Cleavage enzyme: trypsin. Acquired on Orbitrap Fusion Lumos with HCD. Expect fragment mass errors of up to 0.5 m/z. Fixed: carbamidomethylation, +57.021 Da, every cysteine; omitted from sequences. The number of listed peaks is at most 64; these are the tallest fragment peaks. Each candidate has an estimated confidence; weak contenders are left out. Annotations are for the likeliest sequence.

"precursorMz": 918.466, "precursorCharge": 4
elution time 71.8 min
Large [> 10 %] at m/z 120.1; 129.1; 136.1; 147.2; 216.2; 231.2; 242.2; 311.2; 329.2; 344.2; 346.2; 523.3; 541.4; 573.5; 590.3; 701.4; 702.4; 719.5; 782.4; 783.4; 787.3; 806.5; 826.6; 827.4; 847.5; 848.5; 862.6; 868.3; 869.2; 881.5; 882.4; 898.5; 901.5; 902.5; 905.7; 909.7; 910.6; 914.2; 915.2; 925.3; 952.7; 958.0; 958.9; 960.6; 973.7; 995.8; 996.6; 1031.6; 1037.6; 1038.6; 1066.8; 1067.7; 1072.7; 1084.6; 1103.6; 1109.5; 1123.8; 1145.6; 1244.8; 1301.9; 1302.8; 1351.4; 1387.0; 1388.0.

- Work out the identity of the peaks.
  147.2 = y1 +K, 590.3 = y5, 719.5 = y6 +E, 847.5 = y7 +K, 960.6 = y8 +L, 1031.6 = y9 +A, 1145.6 = y10 +N, 909.7 = y15^2, 973.7 = y16^2 +K, 1066.8 = y18^2 +AD, 1244.8 = y21^2 +NEL, 1301.9 = y22^2 +N, 868.3 = y22^3, 1351.4 = y23^2 +V, 901.5 = y23^3, 1387.0 = y24^2 +A, 958.0 = y25^3 +V, 995.8 = y26^3 +L, 216.2 = b2 +QS, 329.2 = b3 +L, 129.1 = y1-H2O, 242.2 = y2-H2O, 701.4 = y6-H2O, 702.4 = y6-NH3, 311.2 = b3-H2O, 782.4 = b7-H2O, 783.4 = b7-NH3, 881.5 = b8-H2O, 882.4 = b8-NH3, 914.2 = precursor-H2O^4, 848.5 = y7 isotope

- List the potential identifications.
  1. QSLQTELVAVNNELADKEIEWDNALKENESLK | 0.99

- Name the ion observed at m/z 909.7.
  At m/z 909.7: y15^2, corresponding to the last 15 residues (EIEWDNALKENESLK), charge 2+.

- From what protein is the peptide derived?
  Uncharacterized protein (A0A913WWE5), residues 1298 to 1329.

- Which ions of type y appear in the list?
  y1, y5, y6, y7, y8, y9, y10, y15, y16, y18, y21, y22, y23, y24, y25 and y26.